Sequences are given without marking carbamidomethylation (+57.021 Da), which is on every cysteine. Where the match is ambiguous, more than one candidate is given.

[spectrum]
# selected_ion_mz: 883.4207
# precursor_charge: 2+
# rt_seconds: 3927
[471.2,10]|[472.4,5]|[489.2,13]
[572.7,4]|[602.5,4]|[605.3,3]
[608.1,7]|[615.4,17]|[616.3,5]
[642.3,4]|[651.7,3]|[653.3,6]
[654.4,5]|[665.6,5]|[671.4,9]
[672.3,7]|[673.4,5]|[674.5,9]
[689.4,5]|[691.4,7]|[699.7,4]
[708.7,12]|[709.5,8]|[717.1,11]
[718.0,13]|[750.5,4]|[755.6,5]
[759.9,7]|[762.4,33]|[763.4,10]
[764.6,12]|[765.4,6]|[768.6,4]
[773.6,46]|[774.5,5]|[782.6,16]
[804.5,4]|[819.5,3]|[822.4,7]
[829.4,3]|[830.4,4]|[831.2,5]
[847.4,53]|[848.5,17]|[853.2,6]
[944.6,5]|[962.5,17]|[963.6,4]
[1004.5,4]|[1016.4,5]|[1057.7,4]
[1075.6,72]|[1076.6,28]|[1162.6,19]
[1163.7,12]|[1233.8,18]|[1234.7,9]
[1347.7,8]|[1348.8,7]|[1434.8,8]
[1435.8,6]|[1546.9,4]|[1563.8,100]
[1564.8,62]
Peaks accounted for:
615.4	b6
616.3	b6 13C
674.5	b13++
691.4	y7
718.0	b14++
762.4	b7
763.4	b7 13C
773.6	b15-H2O++
782.6	b15++
804.5	y8
944.6	b9-H2O
962.5	b9
963.6	b9 13C
1004.5	y10
1057.7	b10-H2O
1075.6	b10
1076.6	b10 13C
1162.6	b11
1163.7	b11 13C
1233.8	b12
1234.7	b12 13C
1347.7	b13
1348.8	b13 13C
1434.8	b14
1435.8	b14 13C
1546.9	b15-NH3
1563.8	b15
1564.8	b15 13C
Proposed peptides:
* RAGTNDFISLSANSEPS | high, 99%
Mods: none
Molecular formula: C73H116N22O29
Precursor error: -0.6 ppm
Matched intensity: 66%
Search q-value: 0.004
Protein: P146 adhesin like-protein, p97 paralog (p146, Q5ZZM3)
Protein positions: 268-284
Taxon: Mesomycoplasma hyopneumoniae
Specificity: one end was not made by the enzyme

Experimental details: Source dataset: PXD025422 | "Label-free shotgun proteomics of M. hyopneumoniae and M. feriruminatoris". Species listed for the study: Mesomycoplasma hyopneumoniae 232 and Mycoplasma feriruminatoris. The sample: strain: 232; material: cells; medium: Hayflick medium without glucose with 0.5% sodium pyruvate; time: 48 h growth. The enzyme used for digestion was trypsin. The instrument was LTQ Orbitrap Velos, and the fragmentation method was CID. Fragment tolerance: 0.5 m/z.